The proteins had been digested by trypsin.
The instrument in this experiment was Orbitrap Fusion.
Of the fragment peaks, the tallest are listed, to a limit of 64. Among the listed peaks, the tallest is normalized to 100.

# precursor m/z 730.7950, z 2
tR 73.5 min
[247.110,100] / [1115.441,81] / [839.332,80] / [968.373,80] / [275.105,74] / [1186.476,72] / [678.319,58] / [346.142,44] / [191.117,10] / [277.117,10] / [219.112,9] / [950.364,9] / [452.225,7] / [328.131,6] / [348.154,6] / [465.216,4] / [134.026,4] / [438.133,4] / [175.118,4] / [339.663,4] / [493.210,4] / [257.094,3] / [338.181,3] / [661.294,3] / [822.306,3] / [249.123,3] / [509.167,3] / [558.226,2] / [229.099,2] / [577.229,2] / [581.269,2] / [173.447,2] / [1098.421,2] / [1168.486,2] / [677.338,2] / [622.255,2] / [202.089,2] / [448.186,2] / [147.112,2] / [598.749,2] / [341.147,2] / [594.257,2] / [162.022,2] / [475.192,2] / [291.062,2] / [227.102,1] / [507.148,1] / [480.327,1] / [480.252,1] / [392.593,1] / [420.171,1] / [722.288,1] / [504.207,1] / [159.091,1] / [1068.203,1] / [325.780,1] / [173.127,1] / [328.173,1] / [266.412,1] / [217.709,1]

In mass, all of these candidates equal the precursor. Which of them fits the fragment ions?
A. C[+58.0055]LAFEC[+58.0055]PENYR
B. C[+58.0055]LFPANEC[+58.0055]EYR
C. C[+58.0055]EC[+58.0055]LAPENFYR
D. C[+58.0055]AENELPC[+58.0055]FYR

C[+58.0055]LAFEC[+58.0055]PENYR, choice A.

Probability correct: 99%
Interpreted peaks:
* 175.118 = y1
* 338.181 = y2
* 452.225 = y3
* 581.269 = y4
* 678.319 = y5
* 339.663 = y5 2+
* 839.332 = y6
* 420.171 = y6 2+
* 968.373 = y7
* 1115.441 = y8
* 558.226 = y8 2+
* 1186.476 = y9
* 275.105 = b2
* 346.142 = b3
* 493.210 = b4
* 622.255 = b5
* 661.294 = y5-NH3
* 822.306 = y6-NH3
* 950.364 = y7-H2O
* 1098.421 = y8-NH3
* 257.094 = b2-H2O
* 328.131 = b3-H2O
* 134.026 = a1
* 247.110 = a2
* 465.216 = a4
* 594.257 = a5
* 722.288 = precursor-NH3 2+
* 191.117 = AF-CO internal
* 219.112 = AF internal
* 227.102 = PE internal
* 249.123 = FE-CO internal
* 277.117 = FE internal
* 291.062 = EC[+58.0055] internal
* 341.147 = PEN internal
* 348.154 = AFE internal
* 438.133 = FEC[+58.0055] internal
* 504.207 = PENY internal
* 509.167 = AFEC[+58.0055] internal